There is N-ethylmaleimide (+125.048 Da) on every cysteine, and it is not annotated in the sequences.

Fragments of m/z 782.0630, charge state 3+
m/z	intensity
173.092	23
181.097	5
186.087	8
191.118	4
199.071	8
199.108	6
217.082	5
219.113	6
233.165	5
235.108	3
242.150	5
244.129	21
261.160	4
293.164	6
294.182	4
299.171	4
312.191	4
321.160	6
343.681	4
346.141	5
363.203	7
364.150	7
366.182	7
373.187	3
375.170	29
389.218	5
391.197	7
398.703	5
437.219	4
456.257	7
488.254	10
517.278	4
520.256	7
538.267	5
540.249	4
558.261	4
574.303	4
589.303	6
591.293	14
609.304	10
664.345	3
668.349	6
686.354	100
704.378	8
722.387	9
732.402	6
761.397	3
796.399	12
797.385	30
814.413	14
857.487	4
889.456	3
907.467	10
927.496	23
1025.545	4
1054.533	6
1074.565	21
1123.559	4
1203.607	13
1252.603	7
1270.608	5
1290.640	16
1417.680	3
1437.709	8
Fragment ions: b(2) (173.09), PT-H2O internal (181.10), GQ internal (186.09), AF-CO internal (191.12), SE-H2O internal (199.07), PT internal (199.11), SE internal (217.08), AF internal (219.11), FL-CO internal (233.17), FS internal (235.11), LQ internal (242.15), b(3) (244.13), FL internal (261.16), PTI-H2O internal (294.18), LGQ internal (299.17), PTI internal (312.19), y(5) 2+ (343.68), FSE-H2O internal (346.14), a(4) (363.20), FSE internal (364.15), AFF internal (366.18), b(4)-H2O (373.19), y(2) (375.17), FLQ internal (389.22), b(4) (391.20), y(6)-H2O 2+ (398.70), AAFF internal (437.22), y(3) (488.25), b(5)-H2O (520.26), b(5) (538.27), PTIC internal (540.25), y(4) (589.30), b(6)-H2O (591.29), b(6) (609.30), y(5)-H2O (668.35), y(5) (686.35), b(7)-H2O (704.38), b(7) (722.39), b(8)-H2O (761.40), y(6)-H2O (796.40), y(6)-NH3 (797.39), y(6) (814.41), b(9)-H2O (889.46), b(9) (907.47), y(7) (927.50), b(10) (1054.53), y(8) (1074.57), b(11)-H2O (1123.56), y(9) (1203.61), b(12)-H2O (1252.60), b(12) (1270.61), y(10) (1290.64), b(13) (1417.68), y(11) (1437.71)
Hits:
- TAAFFALGQFSEFLQPTICK, probability 99%
Modified residues: only the fixed ones | Chemical formula: C111H162N24O30S | Monoisotopic mass: 2343.1609 Da | Mass error: +2.7 ppm | Explained intensity: 92% | Order not shown by the fragments: T1-A2, G8-Q9, C19-K20

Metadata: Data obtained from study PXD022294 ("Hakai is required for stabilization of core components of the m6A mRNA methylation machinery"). Material from Drosophila melanogaster was analysed. Recorded for this sample: strain: S2R+; material: cells; genotype: control knockdown (lacZ dsRNA). Digestion of the proteins employed trypsin. Peptides were fragmented with HCD and the spectra were recorded on Q Exactive Plus.